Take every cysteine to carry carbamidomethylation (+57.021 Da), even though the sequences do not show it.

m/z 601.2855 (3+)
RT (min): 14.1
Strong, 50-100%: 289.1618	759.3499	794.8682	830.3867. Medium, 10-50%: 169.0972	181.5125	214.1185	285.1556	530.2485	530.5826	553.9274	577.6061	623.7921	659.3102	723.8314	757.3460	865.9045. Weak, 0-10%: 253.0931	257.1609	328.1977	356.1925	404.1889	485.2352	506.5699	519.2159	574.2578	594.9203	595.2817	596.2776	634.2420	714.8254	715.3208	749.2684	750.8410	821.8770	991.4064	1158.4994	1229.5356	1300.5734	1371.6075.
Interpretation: AAAAAEAVRGGKDDDDNR, probability 0.99
Modified residues: none
Formula: C70H116N26O30
Monoisotopic mass: 1800.8351 Da
Precursor error: -0.2 ppm
Cleavages seen: 14 of 17
Observed mass: 1800.835 Da
What each peak is:
* 289.1618 = y2
* 404.1889 = y3
* 519.2159 = y4
* 634.2420 = y5
* 749.2684 = y6
* 991.4064 = y9
* 574.2578 = y10²⁺
* 623.7921 = y11²⁺
* 659.3102 = y12²⁺
* 723.8314 = y13²⁺
* 759.3499 = y14²⁺
* 794.8682 = y15²⁺
* 530.2485 = y15³⁺
* 830.3867 = y16²⁺
* 553.9274 = y16³⁺
* 865.9045 = y17²⁺
* 577.6061 = y17³⁺
* 214.1185 = b3
* 285.1556 = b4
* 356.1925 = b5
* 485.2352 = b6
* 757.3460 = b16²⁺
* 714.8254 = y13-H2O²⁺
* 715.3208 = y13-NH3²⁺
* 750.8410 = y14-NH3²⁺
* 821.8770 = y16-NH3²⁺
* 257.1609 = a4
* 328.1977 = a5
* 595.2817 = parent-H2O³⁺
* 530.5826 = y15³⁺+i

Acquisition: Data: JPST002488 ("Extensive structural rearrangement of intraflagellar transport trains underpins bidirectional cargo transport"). Species sampled: Chlamydomonas reinhardtii. Recorded for this sample: strain: CC-4422 (dhc1b-3, mt+); genotype: dhc1b-3 temperature-sensitive dynein-2 heavy chain mutant; material: cilia; treatment: 34 °C for 10 hours, in situ DSSO cross-linking; medium: Tris-acetate-phosphate (TAP); extract: DSSO cross-linked peptides, size exclusion chromatography fraction; fraction: SEC B12. Digested with trypsin. Measured on Orbitrap Eclipse.